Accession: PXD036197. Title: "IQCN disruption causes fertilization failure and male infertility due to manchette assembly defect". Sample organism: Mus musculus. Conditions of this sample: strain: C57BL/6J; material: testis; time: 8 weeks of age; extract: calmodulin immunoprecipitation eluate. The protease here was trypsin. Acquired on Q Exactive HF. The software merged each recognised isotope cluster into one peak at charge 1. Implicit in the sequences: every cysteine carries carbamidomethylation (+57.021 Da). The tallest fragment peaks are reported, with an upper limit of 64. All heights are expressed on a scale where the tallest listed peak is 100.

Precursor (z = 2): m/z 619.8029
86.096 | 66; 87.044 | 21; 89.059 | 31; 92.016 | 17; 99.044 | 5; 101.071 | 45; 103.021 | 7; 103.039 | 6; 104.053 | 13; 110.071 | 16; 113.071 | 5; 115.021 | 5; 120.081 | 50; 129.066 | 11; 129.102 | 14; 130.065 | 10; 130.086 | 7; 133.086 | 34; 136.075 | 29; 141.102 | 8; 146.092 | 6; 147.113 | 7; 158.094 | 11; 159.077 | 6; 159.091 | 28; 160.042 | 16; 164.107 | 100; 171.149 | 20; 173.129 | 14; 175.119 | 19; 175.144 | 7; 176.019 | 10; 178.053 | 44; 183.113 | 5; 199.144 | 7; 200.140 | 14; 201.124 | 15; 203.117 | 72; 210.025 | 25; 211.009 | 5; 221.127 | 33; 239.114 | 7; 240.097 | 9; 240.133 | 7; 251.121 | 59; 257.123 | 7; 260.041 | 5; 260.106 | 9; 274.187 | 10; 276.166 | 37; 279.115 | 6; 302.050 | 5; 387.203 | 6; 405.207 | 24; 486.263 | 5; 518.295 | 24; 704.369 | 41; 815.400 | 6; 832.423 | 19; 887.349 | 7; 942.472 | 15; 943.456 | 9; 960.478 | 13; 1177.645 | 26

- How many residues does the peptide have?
  Residues: 9.

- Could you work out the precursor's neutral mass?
  With 1.00728 as the proton mass, (m/z − 1.00728) × 2 = 1237.591 Da.

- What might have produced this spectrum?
  #1 FMQQWLETR, high

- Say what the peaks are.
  {"175.119": "y1", "276.166": "y2", "405.207": "y3", "518.295": "y4", "704.369": "y5", "832.423": "y6", "960.478": "y7", "279.115": "b2", "158.094": "y1-NH3", "387.203": "y3-H2O", "815.400": "y6-NH3", "942.472": "y7-H2O", "943.456": "y7-NH3", "251.121": "a2", "86.096": "L/I immonium", "101.071": "Q immonium", "104.053": "M immonium", "120.081": "F immonium", "159.091": "W immonium"}

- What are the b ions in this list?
  b2.

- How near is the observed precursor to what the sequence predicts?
  From the calculated m/z, 619.8030, an error of -0.1 ppm follows.

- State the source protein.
  Acylphosphatase-1 (Acyp1, P56376), residues 61 to 69.

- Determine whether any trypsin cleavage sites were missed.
  Zero.